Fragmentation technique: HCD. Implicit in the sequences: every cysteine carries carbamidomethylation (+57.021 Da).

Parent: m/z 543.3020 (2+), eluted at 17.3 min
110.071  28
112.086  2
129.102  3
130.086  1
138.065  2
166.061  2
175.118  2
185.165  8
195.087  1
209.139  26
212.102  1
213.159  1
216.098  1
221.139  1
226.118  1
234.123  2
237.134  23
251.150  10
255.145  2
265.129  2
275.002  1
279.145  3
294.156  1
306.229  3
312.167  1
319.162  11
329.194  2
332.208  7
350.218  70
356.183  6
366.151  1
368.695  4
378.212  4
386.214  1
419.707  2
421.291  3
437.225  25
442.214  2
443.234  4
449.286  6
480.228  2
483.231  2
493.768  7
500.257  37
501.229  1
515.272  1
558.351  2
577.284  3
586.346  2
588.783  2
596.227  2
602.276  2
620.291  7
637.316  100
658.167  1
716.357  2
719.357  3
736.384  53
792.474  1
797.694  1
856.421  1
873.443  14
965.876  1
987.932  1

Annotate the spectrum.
{"175.12": "y1", "329.19": "y3", "386.21": "y4", "443.23": "y5", "500.26": "y6", "637.32": "y7", "319.16": "y7 2+", "736.38": "y8", "368.70": "y8 2+", "873.44": "y9", "437.23": "y9 2+", "493.77": "y10 2+", "213.16": "b2", "350.22": "b3", "449.29": "b4", "586.35": "b5", "255.15": "y2-NH3", "312.17": "y3-NH3", "483.23": "y6-NH3", "620.29": "y7-NH3", "719.36": "y8-NH3", "856.42": "y9-NH3", "332.21": "b3-H2O", "185.17": "a2", "421.29": "a4", "558.35": "a5", "195.09": "int(HG)", "209.14": "int(HV-CO)", "212.10": "int(GGP)", "237.13": "int(HV)", "251.15": "int(LH)", "294.16": "int(VHG)", "110.07": "Imm-H", "112.09": "Imm-R-NH3"}

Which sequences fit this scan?
  VLHVHGGGGPR, 0.99

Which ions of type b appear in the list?
b2, b3, b4 and b5.